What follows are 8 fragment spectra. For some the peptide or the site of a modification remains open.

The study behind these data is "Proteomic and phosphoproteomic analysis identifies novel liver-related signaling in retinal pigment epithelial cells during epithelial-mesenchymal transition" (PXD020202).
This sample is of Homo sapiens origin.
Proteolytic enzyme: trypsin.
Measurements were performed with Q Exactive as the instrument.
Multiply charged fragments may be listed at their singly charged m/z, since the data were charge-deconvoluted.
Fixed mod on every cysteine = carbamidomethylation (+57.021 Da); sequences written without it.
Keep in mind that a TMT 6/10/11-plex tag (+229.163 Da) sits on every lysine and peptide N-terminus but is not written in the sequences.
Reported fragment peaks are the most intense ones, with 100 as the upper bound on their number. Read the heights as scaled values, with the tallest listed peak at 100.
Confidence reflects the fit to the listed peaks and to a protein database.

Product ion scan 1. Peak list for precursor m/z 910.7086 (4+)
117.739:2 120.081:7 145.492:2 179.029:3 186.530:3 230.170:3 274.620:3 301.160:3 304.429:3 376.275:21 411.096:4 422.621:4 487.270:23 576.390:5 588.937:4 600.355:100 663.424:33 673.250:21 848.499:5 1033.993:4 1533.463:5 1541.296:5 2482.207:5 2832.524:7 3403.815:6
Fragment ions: y1 at 376.275, y3 at 576.390, y4 at 663.424, y6 at 848.499, b2 at 487.270, b3 at 600.355, internal PPM[+15.9949]SED at 673.250, Imm-F at 120.081, tag ion at 230.170
Best candidate: EQLPPM[+15.9949]SEDFLLDALSEDFSGPQNASSLK
Chance of being right: 60%

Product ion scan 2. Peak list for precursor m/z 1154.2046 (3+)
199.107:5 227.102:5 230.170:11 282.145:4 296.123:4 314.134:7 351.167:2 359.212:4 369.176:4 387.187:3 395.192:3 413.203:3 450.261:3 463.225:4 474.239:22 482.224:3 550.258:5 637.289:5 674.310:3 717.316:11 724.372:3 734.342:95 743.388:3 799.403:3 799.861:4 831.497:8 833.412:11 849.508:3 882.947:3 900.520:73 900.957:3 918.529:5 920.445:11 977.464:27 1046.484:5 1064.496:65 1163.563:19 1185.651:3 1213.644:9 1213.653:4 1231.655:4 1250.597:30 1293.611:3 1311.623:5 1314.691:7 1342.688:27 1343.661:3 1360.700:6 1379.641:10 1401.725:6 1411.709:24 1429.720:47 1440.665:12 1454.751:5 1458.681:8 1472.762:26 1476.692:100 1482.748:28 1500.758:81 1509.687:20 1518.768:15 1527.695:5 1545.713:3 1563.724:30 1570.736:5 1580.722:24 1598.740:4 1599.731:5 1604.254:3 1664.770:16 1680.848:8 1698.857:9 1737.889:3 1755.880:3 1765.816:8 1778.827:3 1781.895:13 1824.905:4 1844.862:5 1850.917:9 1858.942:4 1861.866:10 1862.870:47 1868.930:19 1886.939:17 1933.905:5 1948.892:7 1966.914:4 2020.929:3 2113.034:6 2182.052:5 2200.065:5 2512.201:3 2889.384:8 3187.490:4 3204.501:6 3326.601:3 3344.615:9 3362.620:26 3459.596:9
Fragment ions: y5 at 463.225, y6 at 550.258, y7 at 637.289, y8 at 734.342, y9 at 833.412, y10 at 920.445, y11 at 977.464, y12 at 1064.496, y13 at 1163.563, y14 at 1250.597, y15 at 1379.641, y16 at 1476.692, y17 at 1563.724, y18 at 1664.770, y19 at 1765.816, y20 at 1862.870, y21 at 1933.905, y22 at 2020.929, b1 at 359.212, b2 at 474.239, b3 at 831.497, b4 at 918.529, b7 at 1311.623, b8 at 1440.665, b9 at 1527.695, b10 at 1598.740, y8-NH3 at 717.316, y12-H2O at 1046.484, y16-H2O at 1458.681, y17-H2O at 1545.713, y20-H2O at 1844.862, y28-H3PO4 at 2889.384, b4-H2O at 900.520, b7-H3PO4 at 1213.644, b7-H2O at 1293.611, b8-H3PO4 at 1342.688, b9-H3PO4 at 1429.720, b9-H2O at 1509.687, b10-H3PO4 at 1500.758, b10-H2O at 1580.722, b11-H3PO4++ at 799.403, b12-H3PO4 at 1698.857, b12-H2O at 1778.827, b14-H3PO4 at 1886.939, b14-H2O at 1966.914, b16-H3PO4 at 2113.034, b17-H3PO4 at 2200.065, a10 at 1570.736, internal PT at 199.107, internal PE at 227.102, internal SPE-H2O at 296.123, internal SPE at 314.134, internal PTTS at 387.187, internal PESV at 413.203, tag ion at 230.170, b10 isotope at 1599.731
Best candidate: EDKSPS[+79.9663]EESAPTTSPESVSGSVPSSGSSGR
Chance of being right: 60%
Next best: EDKS[+79.9663]PSEESAPTTSPESVSGSVPSSGSSGR 40%
Organism: Homo sapiens

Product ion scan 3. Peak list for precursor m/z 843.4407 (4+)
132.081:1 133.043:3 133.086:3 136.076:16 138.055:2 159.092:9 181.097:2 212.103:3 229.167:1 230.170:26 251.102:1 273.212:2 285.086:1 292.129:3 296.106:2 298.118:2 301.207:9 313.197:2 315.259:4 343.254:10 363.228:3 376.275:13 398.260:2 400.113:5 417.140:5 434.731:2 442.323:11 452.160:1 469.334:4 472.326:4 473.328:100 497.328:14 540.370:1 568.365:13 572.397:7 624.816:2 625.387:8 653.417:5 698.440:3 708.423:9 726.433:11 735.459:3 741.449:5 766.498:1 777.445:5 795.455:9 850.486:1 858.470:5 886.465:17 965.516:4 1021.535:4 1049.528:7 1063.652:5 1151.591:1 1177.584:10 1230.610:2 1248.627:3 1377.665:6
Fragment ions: y1 at 376.275, y6 at 1063.652, b1 at 343.254, b2 at 442.323, b4 at 653.417, b5 at 766.498, a1 at 315.259, tag ion at 230.170
Best candidate: IVPNIDAGS[+79.9663]IISDTERSDDGKESGK
Chance of being right: 25%
Next best: IVPNIDAGSIIS[+79.9663]DTERSDDGKESGK 25%; IVPNIDAGSIISDTERS[+79.9663]DDGKESGK 20%; IVPNIDAGSIISDT[+79.9663]ERSDDGKESGK 15%
Organism: Homo sapiens

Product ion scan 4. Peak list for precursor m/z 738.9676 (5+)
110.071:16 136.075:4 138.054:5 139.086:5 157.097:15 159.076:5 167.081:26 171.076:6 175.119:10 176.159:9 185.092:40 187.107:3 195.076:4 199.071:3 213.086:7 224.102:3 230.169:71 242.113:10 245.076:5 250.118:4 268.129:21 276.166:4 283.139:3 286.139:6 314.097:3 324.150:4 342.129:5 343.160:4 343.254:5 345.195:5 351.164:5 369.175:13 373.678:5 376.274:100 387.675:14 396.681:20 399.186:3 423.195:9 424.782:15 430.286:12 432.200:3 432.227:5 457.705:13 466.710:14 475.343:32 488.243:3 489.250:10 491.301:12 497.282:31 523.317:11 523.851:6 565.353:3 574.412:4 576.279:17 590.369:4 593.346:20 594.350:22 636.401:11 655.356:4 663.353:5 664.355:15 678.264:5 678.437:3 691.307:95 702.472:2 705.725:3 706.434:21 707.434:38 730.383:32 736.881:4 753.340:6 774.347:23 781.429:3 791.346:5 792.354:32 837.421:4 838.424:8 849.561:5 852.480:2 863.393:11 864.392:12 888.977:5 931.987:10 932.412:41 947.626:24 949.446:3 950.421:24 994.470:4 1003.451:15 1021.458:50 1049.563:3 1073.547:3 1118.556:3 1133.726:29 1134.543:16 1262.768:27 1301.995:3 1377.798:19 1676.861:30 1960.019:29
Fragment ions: y1 at 376.274, y2 at 491.301, y3++ at 424.782, y4 at 947.626, y5++ at 523.851, y6 at 1133.726, y7 at 1262.768, y8 at 1377.798, b1 at 345.195, b2 at 432.227, b3 at 489.250, b4 at 576.279, b5 at 691.307, b6 at 792.354, b7 at 863.393, b8 at 950.421, b9 at 1021.458, b10 at 1134.543, y10-H3PO4++ at 781.429, y11-H3PO4 at 1676.861, y13-H3PO4++ at 931.987, y14-H3PO4 at 1960.019, b6-H2O at 774.347, b8-H2O at 932.412, b9-H2O at 1003.451, internal PS-CO at 157.097, internal AS at 159.076, internal PS-H2O at 167.081, internal PS at 185.092, internal SV at 187.107, internal DE at 245.076, internal PST-H2O at 268.129, internal PST at 286.139, internal PSVD at 399.186, tag ion at 230.169, b7 isotope at 864.392
Best candidate: DSGSDTASAIIPSTTPSVDS[+79.9663]DDESVVKDK
Chance of being right: 85%
Next best: DSGSDTASAIIPSTTPS[+79.9663]VDSDDESVVKDK 10%
Formula: C143[13C]12H256N34[15N]3O63P
Precursor mass error: -0.0 ppm
Organism: Homo sapiens

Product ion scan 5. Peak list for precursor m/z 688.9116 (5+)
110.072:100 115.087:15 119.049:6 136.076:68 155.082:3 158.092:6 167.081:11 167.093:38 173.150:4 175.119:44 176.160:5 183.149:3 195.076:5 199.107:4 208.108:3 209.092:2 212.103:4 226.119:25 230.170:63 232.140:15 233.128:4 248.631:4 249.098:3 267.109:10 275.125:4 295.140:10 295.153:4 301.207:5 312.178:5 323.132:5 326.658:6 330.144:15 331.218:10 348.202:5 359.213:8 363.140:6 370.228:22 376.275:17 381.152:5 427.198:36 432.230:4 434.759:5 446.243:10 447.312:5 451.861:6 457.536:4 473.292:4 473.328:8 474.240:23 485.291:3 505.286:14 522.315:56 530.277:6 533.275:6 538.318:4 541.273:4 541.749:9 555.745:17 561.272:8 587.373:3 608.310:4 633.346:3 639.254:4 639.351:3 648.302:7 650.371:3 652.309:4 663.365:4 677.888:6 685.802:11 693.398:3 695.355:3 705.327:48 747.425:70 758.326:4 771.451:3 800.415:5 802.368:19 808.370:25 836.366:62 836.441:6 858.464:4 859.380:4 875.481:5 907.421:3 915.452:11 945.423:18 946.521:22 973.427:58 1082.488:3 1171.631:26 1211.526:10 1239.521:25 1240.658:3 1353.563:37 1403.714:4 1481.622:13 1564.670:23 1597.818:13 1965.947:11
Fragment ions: y1 at 175.119, y2 at 312.178, y4 at 522.315, y5 at 650.371, y6 at 747.425, y7 at 875.481, y8 at 946.521, y10 at 1171.631, b1 at 359.213, b2 at 474.240, b3 at 561.272, b4 at 648.302, b5 at 705.327, b6 at 836.366, b7 at 973.427, b8++ at 555.745, b9 at 1239.521, b10 at 1353.563, b10+++ at 451.861, b11 at 1481.622, y1-NH3 at 158.092, y2-NH3 at 295.153, y4-NH3 at 505.286, y5-NH3 at 633.346, y7-NH3 at 858.464, y11-H3PO4 at 1240.658, y12-H3PO4 at 1403.714, y14-H3PO4 at 1597.818, b12-H2O at 1564.670, a1 at 331.218, a2 at 446.243, a3 at 533.275, a6 at 808.370, a7 at 945.423, a9 at 1211.526, internal PQ at 226.119, internal HE-H2O at 249.098, internal HE at 267.109, internal HH at 275.125, internal PIH at 348.202, internal HEN-H2O at 363.140, internal HEN at 381.152, Imm-H at 110.072, Imm-Y at 136.076, tag ion at 230.170
Best candidate: EDSSGMHHENQTYPPYS[+79.9663]PQAQPQPIHR
Chance of being right: 98%
Formula: C142[13C]4H216N42[15N]O50PS
Precursor mass error: -0.8 ppm
Organism: Homo sapiens

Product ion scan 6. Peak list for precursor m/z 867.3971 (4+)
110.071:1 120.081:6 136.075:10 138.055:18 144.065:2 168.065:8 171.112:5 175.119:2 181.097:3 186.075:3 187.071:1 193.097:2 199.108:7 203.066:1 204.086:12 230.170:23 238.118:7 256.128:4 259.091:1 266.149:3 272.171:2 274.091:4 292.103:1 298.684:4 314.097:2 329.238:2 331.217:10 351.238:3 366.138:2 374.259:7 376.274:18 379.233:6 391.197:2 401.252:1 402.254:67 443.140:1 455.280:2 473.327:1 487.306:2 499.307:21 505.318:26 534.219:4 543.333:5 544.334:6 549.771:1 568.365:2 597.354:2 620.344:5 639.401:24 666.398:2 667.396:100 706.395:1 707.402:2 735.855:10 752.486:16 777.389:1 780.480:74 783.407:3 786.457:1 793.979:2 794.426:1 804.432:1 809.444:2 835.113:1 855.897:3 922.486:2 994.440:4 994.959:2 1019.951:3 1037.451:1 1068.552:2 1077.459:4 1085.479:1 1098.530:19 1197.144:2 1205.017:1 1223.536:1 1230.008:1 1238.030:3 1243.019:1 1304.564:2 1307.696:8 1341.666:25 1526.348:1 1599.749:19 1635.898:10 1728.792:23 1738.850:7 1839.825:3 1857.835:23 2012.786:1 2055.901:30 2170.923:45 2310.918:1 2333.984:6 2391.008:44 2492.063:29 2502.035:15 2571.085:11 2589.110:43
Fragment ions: y1 at 376.274, y2 at 505.318, y3 at 620.344, y4 at 783.407, y7 at 1098.530, y7++ at 549.771, y9 at 1341.666, y10++ at 735.855, y11 at 1599.749, y12 at 1728.792, y13 at 1857.835, y15++ at 1037.451, y18++ at 1205.017, b1 at 331.217, b2 at 402.254, b3 at 499.307, b5 at 667.396, b6 at 780.480, y2-H2O at 487.306, y12-H2O++ at 855.897, y13-H2O at 1839.825, y15-H2O at 2055.901, y16-H2O at 2170.923, y17-H2O at 2333.984, y18-H2O at 2391.008, y19-H3PO4 at 2492.063, y20-H3PO4 at 2589.110, a2 at 374.259, a5 at 639.401, a6 at 752.486, internal DS at 203.066, internal EE at 259.091, internal APP at 266.149, internal PPAL at 379.233, Imm-Y at 136.075, tag ion at 230.170
Best candidate: TAPPALPT[+79.9663]GYDSEEEEESRPMSYDEK
Chance of being right: 70%
Next best: TAPPALPTGYDS[+79.9663]EEEEESRPMSYDEK 20%
Organism: Homo sapiens

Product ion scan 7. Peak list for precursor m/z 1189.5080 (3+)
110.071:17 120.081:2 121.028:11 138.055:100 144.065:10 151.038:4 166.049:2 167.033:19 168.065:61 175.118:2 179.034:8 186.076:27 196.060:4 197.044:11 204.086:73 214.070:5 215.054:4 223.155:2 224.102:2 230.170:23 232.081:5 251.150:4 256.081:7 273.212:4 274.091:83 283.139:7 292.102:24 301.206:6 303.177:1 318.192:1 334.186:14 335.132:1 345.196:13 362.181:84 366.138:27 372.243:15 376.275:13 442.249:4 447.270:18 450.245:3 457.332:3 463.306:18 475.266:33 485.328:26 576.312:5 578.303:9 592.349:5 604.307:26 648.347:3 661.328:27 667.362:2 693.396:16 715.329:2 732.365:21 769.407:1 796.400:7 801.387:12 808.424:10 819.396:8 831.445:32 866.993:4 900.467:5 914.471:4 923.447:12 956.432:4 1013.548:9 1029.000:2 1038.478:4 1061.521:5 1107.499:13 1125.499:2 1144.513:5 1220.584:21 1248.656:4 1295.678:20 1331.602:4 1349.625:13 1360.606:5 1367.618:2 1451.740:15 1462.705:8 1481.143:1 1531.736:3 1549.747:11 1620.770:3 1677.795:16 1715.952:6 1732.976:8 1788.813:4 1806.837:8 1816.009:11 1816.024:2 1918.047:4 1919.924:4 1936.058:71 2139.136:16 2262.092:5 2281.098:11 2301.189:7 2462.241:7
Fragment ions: y1 at 175.118, y2 at 303.177, y3 at 450.245, y4 at 578.303, y7 at 831.445, b1 at 345.196, b2 at 442.249, b4 at 667.362, b5 at 796.400, b6 at 956.432, b8 at 1144.513, y8-H3PO4 at 900.467, y9-H3PO4 at 1013.548, y12-H3PO4 at 1295.678, y12-H3PO4++ at 648.347, b10-H3PO4 at 1360.606, Imm-F at 120.081, tag ion at 230.170
Best candidate: DPPQECSTFS[+79.9663]PTDSGEEPGQLS[+79.9663]PGVQFQR
Chance of being right: 65%
Next best: DPPQECSTFSPTDS[+79.9663]GEEPGQLS[+79.9663]PGVQFQR 10%; DPPQECSTFSPT[+79.9663]DSGEEPGQLS[+79.9663]PGVQFQR 5%
Organism: Homo sapiens

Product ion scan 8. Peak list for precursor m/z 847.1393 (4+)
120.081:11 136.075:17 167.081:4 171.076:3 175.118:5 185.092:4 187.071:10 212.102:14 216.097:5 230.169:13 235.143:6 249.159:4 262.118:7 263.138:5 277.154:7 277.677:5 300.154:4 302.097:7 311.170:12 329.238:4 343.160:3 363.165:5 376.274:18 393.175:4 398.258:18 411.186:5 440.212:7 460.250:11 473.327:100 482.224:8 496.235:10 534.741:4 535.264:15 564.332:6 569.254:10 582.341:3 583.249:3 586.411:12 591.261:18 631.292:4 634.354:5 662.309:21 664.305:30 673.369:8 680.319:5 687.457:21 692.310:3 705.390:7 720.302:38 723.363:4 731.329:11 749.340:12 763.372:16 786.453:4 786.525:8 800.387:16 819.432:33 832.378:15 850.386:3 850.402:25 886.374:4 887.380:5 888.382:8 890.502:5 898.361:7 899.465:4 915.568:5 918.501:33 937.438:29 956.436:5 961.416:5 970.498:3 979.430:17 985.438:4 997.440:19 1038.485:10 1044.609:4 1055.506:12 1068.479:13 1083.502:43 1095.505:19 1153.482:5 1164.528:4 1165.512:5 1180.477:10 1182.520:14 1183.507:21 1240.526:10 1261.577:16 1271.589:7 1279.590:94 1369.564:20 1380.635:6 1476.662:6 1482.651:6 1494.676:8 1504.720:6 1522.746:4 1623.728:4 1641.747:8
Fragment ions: y1 at 175.118, y4 at 535.264, y5 at 664.305, y6 at 763.372, y7 at 850.402, y8 at 937.438, y9 at 1038.485, y10 at 1095.505, y12 at 1279.590, y13 at 1380.635, y14 at 1494.676, y15 at 1641.747, b1 at 329.238, b2 at 496.235, b4 at 680.319, b7 at 997.440, b8 at 1068.479, b9 at 1183.507, b10 at 1240.526, b11 at 1369.564, b12 at 1482.651, y11-H2O at 1164.528, y12-H2O at 1261.577, y12-H2O++ at 631.292, y14-H2O at 1476.662, y15-H2O at 1623.728, b2-H3PO4 at 398.258, b4-H3PO4 at 582.341, b4-H2O at 662.309, b5-H2O at 749.340, b6-H2O at 850.386, b7-H3PO4 at 899.465, b7-H2O at 979.430, b8-H3PO4 at 970.498, b11-H3PO4 at 1271.589, internal PS-H2O at 167.081, internal PS at 185.092, internal AD at 187.071, internal NT at 216.097, internal YV-CO at 235.143, internal LY-CO at 249.159, internal FN at 262.118, internal YV at 263.138, internal LY at 277.154, internal GEL at 300.154, internal DGE at 302.097, internal TPSG at 343.160, internal FNT at 363.165, Imm-F at 120.081, Imm-Y at 136.075, tag ion at 230.169
Best candidate: VS[+79.9663]PSSTEADGELYVFNTPSGTSSVETQMR
Chance of being right: 99%
Formula: C137[13C]4H223N35[15N]O56PS
Precursor mass error: +0.3 ppm
Organism: Homo sapiens